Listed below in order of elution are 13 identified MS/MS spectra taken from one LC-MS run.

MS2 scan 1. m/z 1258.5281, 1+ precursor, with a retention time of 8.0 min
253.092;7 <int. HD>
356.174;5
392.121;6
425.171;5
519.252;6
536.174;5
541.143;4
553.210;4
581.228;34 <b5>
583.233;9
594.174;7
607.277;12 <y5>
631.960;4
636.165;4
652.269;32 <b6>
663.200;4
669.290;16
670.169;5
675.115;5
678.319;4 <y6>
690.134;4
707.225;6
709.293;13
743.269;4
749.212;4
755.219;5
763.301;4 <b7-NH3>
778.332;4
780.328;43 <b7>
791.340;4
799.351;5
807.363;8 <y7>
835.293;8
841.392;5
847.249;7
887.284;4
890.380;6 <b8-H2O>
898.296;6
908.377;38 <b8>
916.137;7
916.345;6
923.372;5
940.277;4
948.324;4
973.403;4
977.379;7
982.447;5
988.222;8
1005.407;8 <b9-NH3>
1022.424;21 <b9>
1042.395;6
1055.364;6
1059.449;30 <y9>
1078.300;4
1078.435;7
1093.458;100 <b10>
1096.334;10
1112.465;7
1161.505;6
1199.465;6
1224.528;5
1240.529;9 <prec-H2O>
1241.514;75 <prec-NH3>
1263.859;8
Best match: AQHDEAQQNAF - very high, 99%
Explained intensity: 61% | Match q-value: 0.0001 | Order taken from the database: A1-Q2, H3-D4

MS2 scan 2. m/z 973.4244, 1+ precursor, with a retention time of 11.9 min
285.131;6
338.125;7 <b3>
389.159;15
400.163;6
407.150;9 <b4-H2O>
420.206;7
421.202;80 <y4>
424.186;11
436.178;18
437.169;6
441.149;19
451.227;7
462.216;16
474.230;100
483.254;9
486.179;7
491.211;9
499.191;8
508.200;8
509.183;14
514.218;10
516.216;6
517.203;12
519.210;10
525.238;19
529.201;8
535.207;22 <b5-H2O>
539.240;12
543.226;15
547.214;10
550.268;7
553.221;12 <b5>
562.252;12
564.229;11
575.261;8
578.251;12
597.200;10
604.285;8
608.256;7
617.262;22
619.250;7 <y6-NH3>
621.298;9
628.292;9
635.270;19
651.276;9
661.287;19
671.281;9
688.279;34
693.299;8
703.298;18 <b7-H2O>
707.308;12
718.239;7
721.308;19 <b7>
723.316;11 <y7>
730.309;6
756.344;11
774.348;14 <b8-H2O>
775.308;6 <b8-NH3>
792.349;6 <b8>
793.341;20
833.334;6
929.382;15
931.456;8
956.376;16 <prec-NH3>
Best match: SYSSQPAAY - very high, 99%
Explained intensity: 26% | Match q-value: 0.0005 | Order taken from the database: S1-Y2, S4-Q5, P6-A7

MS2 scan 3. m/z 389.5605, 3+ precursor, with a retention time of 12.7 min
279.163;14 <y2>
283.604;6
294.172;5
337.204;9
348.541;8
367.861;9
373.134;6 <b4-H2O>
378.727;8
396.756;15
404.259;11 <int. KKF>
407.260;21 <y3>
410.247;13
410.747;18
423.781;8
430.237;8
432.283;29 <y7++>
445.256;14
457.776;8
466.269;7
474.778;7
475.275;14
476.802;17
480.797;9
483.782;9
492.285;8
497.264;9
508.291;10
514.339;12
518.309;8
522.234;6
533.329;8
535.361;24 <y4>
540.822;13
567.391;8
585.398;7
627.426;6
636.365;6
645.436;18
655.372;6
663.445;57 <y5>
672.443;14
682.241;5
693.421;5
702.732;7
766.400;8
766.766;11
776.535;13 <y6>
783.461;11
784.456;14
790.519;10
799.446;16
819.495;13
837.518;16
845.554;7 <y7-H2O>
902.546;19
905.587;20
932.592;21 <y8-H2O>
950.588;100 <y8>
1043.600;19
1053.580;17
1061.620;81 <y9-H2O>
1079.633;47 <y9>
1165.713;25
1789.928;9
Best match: SESSIKKKFL - very high, 99%
Explained intensity: 44% | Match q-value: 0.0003 | Order taken from the database: F9-L10

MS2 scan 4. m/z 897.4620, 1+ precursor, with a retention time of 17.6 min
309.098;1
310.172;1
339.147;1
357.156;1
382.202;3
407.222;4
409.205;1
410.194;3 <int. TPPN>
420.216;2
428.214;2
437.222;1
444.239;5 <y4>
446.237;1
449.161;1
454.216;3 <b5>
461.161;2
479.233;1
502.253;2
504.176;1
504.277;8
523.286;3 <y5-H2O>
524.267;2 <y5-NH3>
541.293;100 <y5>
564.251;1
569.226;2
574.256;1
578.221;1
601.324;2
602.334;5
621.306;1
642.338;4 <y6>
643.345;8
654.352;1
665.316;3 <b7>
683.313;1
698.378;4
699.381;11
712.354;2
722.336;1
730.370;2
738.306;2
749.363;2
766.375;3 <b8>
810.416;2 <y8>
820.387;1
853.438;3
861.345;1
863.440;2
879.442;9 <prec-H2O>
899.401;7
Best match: SPATPPNTL - very high, 99%
Explained intensity: 59% | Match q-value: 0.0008 | Order taken from the database: P2-A3, P6-N7

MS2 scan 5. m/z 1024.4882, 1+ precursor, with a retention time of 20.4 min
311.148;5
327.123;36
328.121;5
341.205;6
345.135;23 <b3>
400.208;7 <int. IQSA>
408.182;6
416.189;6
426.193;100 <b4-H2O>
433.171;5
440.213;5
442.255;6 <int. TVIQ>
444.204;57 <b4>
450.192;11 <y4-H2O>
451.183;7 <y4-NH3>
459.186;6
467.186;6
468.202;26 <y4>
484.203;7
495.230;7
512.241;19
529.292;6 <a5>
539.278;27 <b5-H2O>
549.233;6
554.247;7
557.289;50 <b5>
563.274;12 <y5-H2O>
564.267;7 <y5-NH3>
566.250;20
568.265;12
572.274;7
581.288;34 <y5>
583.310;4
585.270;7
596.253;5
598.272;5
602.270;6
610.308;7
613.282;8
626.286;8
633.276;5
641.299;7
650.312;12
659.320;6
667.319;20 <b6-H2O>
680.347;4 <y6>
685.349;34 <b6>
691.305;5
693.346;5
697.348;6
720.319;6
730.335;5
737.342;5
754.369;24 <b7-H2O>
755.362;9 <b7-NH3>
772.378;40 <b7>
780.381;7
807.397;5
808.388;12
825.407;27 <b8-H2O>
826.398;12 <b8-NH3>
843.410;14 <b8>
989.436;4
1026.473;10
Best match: NETVIQSAY - very high, 99%
Explained intensity: 63% | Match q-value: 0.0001 | Order taken from the database: N1-T3

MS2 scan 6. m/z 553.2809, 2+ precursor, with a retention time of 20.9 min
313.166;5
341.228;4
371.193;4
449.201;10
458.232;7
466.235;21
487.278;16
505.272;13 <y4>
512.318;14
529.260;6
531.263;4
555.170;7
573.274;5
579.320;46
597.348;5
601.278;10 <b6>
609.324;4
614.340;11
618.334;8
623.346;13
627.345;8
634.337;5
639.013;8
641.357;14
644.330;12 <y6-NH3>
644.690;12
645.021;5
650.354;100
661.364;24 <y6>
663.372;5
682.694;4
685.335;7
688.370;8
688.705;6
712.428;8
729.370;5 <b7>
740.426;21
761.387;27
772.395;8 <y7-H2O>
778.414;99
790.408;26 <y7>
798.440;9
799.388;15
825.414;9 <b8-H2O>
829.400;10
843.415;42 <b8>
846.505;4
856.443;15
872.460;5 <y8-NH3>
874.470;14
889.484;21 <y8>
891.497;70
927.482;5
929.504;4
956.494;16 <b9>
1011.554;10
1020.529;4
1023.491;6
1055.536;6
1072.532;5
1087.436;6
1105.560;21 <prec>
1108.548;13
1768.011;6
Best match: SEVEGVKNIM - very high, 99%
Explained intensity: 23% | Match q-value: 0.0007 | Order taken from the database: S1-E2, G5-V6

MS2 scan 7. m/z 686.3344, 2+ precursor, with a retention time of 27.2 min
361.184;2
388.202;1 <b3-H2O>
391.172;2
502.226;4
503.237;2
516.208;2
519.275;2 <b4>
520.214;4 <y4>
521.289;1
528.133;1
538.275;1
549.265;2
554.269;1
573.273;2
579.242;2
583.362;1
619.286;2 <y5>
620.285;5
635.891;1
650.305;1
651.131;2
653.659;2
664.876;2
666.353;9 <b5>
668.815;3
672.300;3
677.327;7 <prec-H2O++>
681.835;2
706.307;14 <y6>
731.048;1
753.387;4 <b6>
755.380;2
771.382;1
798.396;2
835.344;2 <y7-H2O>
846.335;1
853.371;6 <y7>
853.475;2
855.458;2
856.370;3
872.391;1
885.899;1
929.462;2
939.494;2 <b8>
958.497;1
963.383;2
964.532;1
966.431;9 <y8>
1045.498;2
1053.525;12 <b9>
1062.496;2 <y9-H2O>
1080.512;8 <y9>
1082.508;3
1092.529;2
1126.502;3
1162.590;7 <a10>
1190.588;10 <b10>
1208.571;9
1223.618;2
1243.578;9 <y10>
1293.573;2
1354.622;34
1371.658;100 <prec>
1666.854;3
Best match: KYNLFSVSNHY - very high, 99%
Explained intensity: 62% | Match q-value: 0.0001 | Order taken from the database: none

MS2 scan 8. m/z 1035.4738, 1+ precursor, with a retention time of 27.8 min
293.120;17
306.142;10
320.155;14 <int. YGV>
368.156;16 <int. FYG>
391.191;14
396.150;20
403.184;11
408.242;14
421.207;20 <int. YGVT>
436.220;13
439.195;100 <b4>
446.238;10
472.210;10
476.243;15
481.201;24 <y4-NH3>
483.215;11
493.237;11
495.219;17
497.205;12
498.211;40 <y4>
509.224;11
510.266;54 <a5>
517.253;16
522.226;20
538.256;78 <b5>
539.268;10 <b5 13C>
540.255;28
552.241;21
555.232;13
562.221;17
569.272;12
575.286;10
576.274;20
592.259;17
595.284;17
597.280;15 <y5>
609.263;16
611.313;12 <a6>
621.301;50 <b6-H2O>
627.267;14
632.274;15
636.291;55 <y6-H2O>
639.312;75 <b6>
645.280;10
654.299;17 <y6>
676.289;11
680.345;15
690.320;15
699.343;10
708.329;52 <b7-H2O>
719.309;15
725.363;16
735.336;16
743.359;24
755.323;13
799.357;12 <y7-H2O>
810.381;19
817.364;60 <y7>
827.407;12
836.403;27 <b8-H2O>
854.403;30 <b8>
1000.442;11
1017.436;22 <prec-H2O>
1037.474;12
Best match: AFYGVTSQY - very high, 99%
Explained intensity: 55% | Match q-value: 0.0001 | Order taken from the database: A1-F2, S7-Q8

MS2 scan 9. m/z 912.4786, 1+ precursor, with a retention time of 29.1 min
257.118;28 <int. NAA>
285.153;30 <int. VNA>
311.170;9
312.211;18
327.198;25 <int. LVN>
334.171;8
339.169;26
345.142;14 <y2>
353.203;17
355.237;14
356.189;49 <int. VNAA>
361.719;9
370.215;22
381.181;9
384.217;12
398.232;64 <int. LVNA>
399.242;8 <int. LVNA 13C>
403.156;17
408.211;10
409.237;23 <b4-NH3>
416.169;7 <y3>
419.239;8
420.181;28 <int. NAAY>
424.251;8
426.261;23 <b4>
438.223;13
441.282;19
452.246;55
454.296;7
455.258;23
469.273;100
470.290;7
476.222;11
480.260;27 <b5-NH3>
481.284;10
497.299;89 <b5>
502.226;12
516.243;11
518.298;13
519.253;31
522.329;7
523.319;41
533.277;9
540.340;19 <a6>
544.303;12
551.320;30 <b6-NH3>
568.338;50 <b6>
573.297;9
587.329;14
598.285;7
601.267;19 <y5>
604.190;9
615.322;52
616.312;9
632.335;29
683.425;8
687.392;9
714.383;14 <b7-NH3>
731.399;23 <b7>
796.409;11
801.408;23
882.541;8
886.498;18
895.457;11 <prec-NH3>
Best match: VLVNAAYY - very high, 99%
Explained intensity: 43% | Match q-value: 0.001 | Order taken from the database: V1-V3

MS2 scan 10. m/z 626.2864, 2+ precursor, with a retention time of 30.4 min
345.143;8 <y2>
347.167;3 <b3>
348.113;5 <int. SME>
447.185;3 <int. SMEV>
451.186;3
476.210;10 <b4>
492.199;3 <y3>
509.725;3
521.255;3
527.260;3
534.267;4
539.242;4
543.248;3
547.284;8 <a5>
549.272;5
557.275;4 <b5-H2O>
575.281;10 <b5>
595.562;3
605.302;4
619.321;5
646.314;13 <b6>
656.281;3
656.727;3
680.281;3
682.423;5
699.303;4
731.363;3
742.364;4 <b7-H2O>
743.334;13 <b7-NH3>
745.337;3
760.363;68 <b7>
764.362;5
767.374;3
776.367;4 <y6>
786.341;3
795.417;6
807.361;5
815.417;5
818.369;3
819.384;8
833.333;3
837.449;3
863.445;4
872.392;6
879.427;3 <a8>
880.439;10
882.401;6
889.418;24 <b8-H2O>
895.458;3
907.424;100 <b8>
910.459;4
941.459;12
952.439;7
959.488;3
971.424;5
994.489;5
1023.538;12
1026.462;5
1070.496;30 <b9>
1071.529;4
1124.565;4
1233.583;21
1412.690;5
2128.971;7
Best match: KSMEVANFYY - very high, 99%
Explained intensity: 58% | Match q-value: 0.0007 | Order taken from the database: K1-M3

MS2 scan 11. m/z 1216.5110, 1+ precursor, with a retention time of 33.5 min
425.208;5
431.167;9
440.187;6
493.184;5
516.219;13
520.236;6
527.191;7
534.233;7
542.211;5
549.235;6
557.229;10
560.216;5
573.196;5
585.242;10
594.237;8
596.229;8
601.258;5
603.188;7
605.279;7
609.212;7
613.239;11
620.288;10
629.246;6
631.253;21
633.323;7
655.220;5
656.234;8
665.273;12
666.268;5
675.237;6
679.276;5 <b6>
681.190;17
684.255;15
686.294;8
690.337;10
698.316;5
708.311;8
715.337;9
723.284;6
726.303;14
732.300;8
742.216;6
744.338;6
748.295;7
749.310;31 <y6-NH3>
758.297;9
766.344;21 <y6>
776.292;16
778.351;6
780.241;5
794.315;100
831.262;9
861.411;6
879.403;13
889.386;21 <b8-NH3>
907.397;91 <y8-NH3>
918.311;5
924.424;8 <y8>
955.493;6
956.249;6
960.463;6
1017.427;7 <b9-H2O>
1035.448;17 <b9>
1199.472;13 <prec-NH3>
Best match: YESANNRAEY - high, 90%
Explained intensity: 28% | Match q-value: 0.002 | Order taken from the database: Y1-E2, S3-A4, R7-E9

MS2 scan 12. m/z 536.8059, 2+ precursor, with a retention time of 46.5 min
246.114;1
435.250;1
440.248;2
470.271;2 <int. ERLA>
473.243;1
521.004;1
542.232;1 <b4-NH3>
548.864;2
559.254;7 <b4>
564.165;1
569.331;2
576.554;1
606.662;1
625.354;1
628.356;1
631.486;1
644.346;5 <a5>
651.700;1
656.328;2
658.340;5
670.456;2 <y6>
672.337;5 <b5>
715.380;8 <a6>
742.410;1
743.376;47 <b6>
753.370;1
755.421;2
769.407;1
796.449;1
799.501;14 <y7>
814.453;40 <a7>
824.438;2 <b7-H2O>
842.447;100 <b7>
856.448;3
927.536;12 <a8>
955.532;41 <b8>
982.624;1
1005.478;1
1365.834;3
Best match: SWERLAVLV - very high, 99%
Explained intensity: 88% | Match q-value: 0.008 | Order taken from the database: S1-W2

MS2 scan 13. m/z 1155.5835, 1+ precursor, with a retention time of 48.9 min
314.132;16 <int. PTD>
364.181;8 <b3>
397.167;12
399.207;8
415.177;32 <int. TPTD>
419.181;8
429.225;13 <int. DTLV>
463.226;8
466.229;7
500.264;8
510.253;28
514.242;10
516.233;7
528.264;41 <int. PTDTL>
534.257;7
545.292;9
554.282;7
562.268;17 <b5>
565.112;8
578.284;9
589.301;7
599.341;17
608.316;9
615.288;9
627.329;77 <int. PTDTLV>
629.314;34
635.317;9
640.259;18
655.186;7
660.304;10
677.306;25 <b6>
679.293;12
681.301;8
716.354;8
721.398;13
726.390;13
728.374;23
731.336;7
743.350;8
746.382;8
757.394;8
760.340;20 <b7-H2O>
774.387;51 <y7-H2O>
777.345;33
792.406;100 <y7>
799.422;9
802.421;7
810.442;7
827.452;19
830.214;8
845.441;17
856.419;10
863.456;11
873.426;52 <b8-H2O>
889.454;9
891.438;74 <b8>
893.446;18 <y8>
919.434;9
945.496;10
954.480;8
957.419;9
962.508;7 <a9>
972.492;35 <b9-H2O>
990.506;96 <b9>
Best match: VYTPTDTLVF - very high, 99%
Explained intensity: 56% | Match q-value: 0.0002 | Order taken from the database: V1-Y2, P4-T5, T7-L8

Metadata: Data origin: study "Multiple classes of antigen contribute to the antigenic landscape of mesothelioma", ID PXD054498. Taxonomy: Homo sapiens. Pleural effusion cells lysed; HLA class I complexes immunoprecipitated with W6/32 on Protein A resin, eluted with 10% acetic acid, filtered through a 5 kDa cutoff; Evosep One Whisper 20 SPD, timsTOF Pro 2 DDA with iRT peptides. Sample details: material: pleural effusion cells; clinical group: epithelioid malignant pleural mesothelioma; extract: HLA class I peptides (W6/32 immunoprecipitation). Protease digestion: not performed. Mass spectrometer used: Bruker Daltonics timsTOF series.